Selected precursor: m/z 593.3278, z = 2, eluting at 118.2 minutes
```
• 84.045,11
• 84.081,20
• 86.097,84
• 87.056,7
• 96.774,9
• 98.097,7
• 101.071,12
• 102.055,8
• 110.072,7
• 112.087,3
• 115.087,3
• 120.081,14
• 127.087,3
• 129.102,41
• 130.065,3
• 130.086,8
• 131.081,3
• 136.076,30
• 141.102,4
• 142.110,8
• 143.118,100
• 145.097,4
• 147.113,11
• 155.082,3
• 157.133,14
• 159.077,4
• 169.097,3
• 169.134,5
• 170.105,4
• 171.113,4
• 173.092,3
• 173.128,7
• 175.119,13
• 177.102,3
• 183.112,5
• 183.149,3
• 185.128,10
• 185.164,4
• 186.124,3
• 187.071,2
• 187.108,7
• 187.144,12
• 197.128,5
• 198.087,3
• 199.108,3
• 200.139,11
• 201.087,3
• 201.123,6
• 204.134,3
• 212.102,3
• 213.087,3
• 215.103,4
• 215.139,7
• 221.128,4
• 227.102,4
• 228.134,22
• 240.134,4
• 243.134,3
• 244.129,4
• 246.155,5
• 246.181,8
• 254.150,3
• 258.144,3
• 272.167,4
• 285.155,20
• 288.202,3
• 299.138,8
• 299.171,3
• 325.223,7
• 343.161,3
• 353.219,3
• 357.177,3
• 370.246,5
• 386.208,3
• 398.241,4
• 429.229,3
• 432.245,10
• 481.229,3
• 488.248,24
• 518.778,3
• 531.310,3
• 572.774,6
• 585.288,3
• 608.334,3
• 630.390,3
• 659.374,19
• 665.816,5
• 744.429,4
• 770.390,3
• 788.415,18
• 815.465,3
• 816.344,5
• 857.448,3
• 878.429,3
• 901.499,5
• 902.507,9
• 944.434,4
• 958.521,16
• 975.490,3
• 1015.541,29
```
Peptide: (cam)-LGGLEGAVGEVK
Reliability: 0.90
PTMs: carbamidomethylation on the N-terminus; Precursor error: +0.8 ppm; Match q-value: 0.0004
Annotated peaks:
143.118  a1
86.097  imm. L/I
129.102  y1-H2O
1015.541  y11
228.134  b2
285.155  b3
84.081  imm. K-NH3
659.374  y7
788.415  y8
958.521  y10
200.139  a2
84.045  imm. E-H2O
147.113  y1
432.245  y4
130.086  y1-NH3
102.055  imm. E
246.181  y2
215.139  int LE-CO
370.246  a4
901.499  y9
159.077  int EG-CO
171.113  b1
398.241  b4
531.310  y5
243.134  int LE
357.177  int GGLE
187.071  int EG

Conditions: Sample details: organism: Synechococcus; treatment: cyanophage infection. The digestion used trypsin. Measured on Q Exactive (HCD).